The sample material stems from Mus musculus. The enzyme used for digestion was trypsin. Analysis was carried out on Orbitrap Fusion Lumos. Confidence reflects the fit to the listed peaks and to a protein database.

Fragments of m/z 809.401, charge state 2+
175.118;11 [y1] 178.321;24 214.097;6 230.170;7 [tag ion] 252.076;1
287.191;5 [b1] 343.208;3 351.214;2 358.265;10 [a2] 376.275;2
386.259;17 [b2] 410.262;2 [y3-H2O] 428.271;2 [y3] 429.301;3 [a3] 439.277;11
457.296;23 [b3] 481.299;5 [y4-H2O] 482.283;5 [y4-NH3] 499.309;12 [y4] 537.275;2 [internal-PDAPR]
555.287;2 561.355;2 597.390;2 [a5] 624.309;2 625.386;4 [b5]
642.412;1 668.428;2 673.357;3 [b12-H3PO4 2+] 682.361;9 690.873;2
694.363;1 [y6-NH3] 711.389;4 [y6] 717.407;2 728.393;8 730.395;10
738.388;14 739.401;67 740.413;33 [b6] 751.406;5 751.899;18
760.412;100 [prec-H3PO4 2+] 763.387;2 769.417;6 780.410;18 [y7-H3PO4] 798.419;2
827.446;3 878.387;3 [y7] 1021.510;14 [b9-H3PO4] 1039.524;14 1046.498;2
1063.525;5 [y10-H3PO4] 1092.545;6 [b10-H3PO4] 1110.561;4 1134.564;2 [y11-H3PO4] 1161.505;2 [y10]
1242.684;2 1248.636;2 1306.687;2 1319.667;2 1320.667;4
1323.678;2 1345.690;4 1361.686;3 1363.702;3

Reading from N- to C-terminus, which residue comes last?
R, that is, arginine.

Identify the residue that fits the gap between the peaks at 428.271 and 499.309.
Measured gap 71.038 versus residue mass 71.037: a match to alanine (A).

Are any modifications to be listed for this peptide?
Yes. What should be reported: a TMT 6/10/11-plex tag on the N-terminus and phosphorylation on S7.

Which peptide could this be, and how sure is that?
[TMT6plex]-GVAPADS[Phospho]PDAPRR (99%)

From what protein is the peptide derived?
Ankyrin repeat and IBR domain-containing protein 1 (Ankib1, Q6ZPS6), residues 732 to 744.